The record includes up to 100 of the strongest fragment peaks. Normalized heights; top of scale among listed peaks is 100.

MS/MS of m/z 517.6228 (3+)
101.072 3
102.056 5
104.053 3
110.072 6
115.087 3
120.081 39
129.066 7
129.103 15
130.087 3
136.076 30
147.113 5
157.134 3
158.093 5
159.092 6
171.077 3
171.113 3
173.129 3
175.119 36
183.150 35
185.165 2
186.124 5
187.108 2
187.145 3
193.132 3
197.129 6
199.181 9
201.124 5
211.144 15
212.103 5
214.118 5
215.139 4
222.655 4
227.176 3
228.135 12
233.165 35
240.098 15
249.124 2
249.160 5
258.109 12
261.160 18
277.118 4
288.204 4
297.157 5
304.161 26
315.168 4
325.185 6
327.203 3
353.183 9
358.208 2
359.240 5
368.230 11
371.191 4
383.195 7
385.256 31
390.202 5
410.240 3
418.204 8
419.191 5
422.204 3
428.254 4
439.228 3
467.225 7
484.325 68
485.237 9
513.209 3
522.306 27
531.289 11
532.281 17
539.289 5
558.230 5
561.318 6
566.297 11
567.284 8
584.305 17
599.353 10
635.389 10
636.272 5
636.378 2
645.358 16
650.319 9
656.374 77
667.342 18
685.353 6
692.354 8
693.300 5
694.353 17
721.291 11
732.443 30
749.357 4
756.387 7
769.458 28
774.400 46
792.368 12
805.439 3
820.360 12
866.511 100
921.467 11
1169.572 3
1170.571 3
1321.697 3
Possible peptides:
1. EQINVTPLGDVPLR (confidence 50%)
2. EQLNVTPLGDVPLR (confidence 50%)
Assigned peaks (top candidate): {"Imm-Q": 101.072, "a1": 102.056, "y1-NH3": 158.093, "LG internal": 171.113, "VT-CO internal": 173.129, "y1": 175.119, "PL-CO internal": 183.150, "NV-CO internal": 186.124, "y3²⁺": 193.132, "VP internal": 197.129, "VT internal": 201.124, "PL internal": 211.144, "NV internal": 214.118, "IN internal": 228.135, "b2-H2O": 240.098, "b2": 258.109, "y2": 288.204, "NVT-H2O internal": 297.157, "NVT internal": 315.168, "INV internal": 327.203, "b3-H2O": 353.183, "y3-NH3": 368.230, "b3": 371.191, "PLGD internal": 383.195, "y3": 385.256, "INVT internal": 428.254, "b4-H2O": 467.225, "y4": 484.325, "b4": 485.237, "b5-H2O": 566.297, "b5-NH3": 567.284, "b5": 584.305, "y5": 599.353, "y6": 656.374, "b6-H2O": 667.342, "b6": 685.353, "y7": 769.458, "y8": 866.511}

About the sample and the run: Organism(s): Trypanosoma brucei. Experimental condition: material: cells; time: bloodstream form. Protein cleavage by trypsin. The instrument in this experiment was Q Exactive. Note that fragments of known charge are reported as if singly charged.